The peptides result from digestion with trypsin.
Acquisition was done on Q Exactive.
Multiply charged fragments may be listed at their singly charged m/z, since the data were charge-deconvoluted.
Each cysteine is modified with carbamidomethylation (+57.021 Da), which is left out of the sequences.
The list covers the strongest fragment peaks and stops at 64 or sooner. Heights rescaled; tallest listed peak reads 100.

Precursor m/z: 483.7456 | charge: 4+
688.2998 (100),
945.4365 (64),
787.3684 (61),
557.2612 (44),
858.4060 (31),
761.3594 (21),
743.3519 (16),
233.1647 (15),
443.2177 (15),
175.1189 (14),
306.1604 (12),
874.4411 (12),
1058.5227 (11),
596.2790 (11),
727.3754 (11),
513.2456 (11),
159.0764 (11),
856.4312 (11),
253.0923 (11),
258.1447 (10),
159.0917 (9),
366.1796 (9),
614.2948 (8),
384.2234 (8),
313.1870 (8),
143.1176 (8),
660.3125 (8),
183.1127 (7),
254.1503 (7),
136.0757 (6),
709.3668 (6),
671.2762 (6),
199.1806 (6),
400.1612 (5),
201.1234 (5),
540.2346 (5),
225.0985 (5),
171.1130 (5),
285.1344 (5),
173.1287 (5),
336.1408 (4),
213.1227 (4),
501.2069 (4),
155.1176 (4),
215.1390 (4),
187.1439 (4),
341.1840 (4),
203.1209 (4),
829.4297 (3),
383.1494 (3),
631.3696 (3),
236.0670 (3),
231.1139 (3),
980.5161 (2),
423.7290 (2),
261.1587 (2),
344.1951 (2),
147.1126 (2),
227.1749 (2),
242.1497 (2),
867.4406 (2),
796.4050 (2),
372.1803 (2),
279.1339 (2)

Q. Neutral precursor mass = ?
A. It is 1930.953 Da, since (m/z − 1.00728) × 4 gives that value.

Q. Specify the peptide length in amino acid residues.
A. 16 residues.

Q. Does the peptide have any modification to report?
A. The answer is no.

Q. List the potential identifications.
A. FLDHFTLLSAVMNHMR (very high)

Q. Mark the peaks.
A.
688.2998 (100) [y5],
945.4365 (64) [y8],
787.3684 (61) [y6],
557.2612 (44) [y4],
858.4060 (31) [y7],
761.3594 (21) [b6],
743.3519 (16) [b6-H2O],
233.1647 (15) [a2],
443.2177 (15) [y3],
175.1189 (14) [y1],
306.1604 (12) [y2],
874.4411 (12) [b7],
1058.5227 (11) [y9],
596.2790 (11) [n/a],
727.3754 (11) [n/a],
513.2456 (11) [b4],
159.0764 (11) [internal-SA],
856.4312 (11) [b7-H2O],
253.0923 (11) [internal-DH],
258.1447 (10) [internal-SAV],
159.0917 (9) [n/a],
366.1796 (9) [internal-LDH],
614.2948 (8) [n/a],
384.2234 (8) [n/a],
313.1870 (8) [n/a],
143.1176 (8) [internal-AV-CO],
660.3125 (8) [b5],
183.1127 (7) [internal-LS-H2O],
254.1503 (7) [n/a],
136.0757 (6) [n/a],
709.3668 (6) [n/a],
671.2762 (6) [y5-NH3],
199.1806 (6) [internal-LL-CO],
400.1612 (5) [internal-DHF],
201.1234 (5) [internal-LS],
540.2346 (5) [y4-NH3],
225.0985 (5) [internal-DH-CO],
171.1130 (5) [internal-AV],
285.1344 (5) [internal-HF],
173.1287 (5) [internal-LS-CO],
336.1408 (4) [y5-NH3 2+],
213.1227 (4) [n/a],
501.2069 (4) [internal-DHFT],
155.1176 (4) [n/a],
215.1390 (4) [internal-TL],
187.1439 (4) [internal-TL-CO],
341.1840 (4) [n/a],
203.1209 (4) [internal-VM-CO],
829.4297 (3) [n/a],
383.1494 (3) [internal-MNH],
631.3696 (3) [n/a],
236.0670 (3) [n/a],
231.1139 (3) [internal-VM],
980.5161 (2) [n/a],
423.7290 (2) [n/a],
261.1587 (2) [b2],
344.1951 (2) [n/a],
147.1126 (2) [n/a],
227.1749 (2) [internal-LL],
242.1497 (2) [n/a],
867.4406 (2) [n/a],
796.4050 (2) [n/a],
372.1803 (2) [b6-H2O 2+],
279.1339 (2) [y4 2+]